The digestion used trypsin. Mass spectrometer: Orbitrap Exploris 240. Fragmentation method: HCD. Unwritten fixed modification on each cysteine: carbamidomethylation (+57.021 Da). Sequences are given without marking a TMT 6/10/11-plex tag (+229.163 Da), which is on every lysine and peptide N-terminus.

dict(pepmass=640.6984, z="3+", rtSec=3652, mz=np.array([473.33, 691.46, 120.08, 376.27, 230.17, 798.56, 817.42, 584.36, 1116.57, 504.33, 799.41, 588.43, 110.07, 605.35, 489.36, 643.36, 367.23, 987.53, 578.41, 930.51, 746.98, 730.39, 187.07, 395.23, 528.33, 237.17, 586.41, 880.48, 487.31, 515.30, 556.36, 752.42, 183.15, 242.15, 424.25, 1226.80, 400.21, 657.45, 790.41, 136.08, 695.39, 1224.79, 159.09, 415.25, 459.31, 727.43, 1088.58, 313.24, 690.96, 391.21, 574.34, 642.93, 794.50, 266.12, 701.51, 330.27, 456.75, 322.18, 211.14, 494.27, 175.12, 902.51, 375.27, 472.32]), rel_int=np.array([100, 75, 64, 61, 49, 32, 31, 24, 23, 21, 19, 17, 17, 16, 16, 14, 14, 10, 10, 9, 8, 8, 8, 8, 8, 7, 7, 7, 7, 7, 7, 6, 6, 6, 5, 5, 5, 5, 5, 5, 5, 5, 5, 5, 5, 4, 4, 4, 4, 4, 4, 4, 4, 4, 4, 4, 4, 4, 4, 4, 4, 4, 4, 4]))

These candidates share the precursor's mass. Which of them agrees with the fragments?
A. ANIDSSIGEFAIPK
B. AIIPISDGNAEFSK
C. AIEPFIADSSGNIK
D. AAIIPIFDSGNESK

Option A. Matches (b and y ions) = 13 for A, 1 for B, 2 for C and 1 for D.

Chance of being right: 0.99
Labelled peaks:
imm(F) 120.08
int(IP-28) 183.15
int(GE) 187.07
int(IP) 211.14
whole tag 230.17
y2(2+) 237.17
y1 376.27
b2 415.25
y2 473.33
b3 528.33
y3 586.41
b4 643.36
y4 657.45
b5 730.39
b6-18 799.41
b6 817.42
a7 902.51
b7 930.51
b8 987.53
a9 1088.58
b9 1116.57